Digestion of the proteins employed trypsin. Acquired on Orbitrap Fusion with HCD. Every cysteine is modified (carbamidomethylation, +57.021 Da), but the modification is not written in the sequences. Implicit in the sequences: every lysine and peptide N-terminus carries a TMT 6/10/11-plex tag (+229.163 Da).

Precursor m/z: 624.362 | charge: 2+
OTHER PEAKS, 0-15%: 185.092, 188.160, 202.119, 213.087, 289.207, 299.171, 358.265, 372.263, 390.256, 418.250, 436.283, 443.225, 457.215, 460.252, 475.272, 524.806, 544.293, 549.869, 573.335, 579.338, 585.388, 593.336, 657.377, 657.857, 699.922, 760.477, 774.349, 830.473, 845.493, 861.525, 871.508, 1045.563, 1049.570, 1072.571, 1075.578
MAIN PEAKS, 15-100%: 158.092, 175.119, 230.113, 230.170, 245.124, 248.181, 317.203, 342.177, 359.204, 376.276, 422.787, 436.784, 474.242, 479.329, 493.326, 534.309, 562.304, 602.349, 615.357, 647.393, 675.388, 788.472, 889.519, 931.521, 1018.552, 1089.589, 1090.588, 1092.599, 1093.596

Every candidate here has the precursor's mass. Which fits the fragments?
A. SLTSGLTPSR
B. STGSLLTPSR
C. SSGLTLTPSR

B (STGSLLTPSR). In terms of matched b and y ions, the counts are 9 for A, 13 for B and 9 for C.

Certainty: confident
Annotated peaks: 158.092: y1-NH3; 175.119: y1; 185.092: internal PS; 230.170: tag ion; 245.124: y2-NH3; 289.207: a1; 317.203: b1; 342.177: y3-NH3; 359.204: y3; 390.256: a2; 418.250: b2; 443.225: y4-NH3; 460.252: y4; 475.272: b3; 534.309: a4; 544.293: b4-H2O; 562.304: b4; 573.335: y5; 615.357: p-H2O^2; 647.393: a5; 657.377: b5-H2O; 675.388: b5; 760.477: a6; 788.472: b6; 830.473: y8; 861.525: a7; 871.508: b7-H2O; 889.519: b7; 931.521: y9